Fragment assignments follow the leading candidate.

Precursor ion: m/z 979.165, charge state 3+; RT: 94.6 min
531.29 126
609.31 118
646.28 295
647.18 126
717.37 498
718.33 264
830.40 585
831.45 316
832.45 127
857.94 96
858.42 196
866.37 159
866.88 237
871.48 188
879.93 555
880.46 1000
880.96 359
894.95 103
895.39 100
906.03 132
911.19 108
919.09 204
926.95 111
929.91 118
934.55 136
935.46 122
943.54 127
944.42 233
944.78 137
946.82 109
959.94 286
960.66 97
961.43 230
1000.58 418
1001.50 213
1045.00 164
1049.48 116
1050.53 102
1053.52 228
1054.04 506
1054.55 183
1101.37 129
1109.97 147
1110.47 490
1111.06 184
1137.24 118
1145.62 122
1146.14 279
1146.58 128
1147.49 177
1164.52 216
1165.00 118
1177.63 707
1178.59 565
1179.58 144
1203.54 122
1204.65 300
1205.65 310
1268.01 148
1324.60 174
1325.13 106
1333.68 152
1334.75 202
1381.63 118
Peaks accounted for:
mz,ion
1177.63,b12
830.40,y7
1178.59,b12 13C
879.93,y17^2
717.37,y6
1110.47,b23^2
1000.58,y9
1204.65,y11
646.28,y5
718.33,y6 13C
1053.52,b22^2
1147.49,y10
866.37,b18^2
1333.68,y12
934.55,b9
943.54,y8
647.18,y5 13C
531.29,y4
1145.62,b24^2
609.31,b6
1049.48,b10
894.95,b19^2
Proposed sequence: IHTSGLPEVDGAPGGTLEGFGILADELNR (very strong, 99%)
Calculated mass: 2934.4723 Da; Share of listed intensity explained: 43%; Protein match: DUF676 domain-containing protein (KY5_3666, A0A291QB45); Residues: 309-337

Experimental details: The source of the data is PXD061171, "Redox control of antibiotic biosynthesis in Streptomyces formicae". Organism of origin: Streptomyces formicae. Experimental condition: material: whole-cell biomass; medium: SFM agar; time: 5 days growth. The enzyme used for digestion was trypsin. Precursors were fragmented using CID; instrument: Orbitrap Eclipse. The fragment scans are low resolution (about ±0.5 m/z).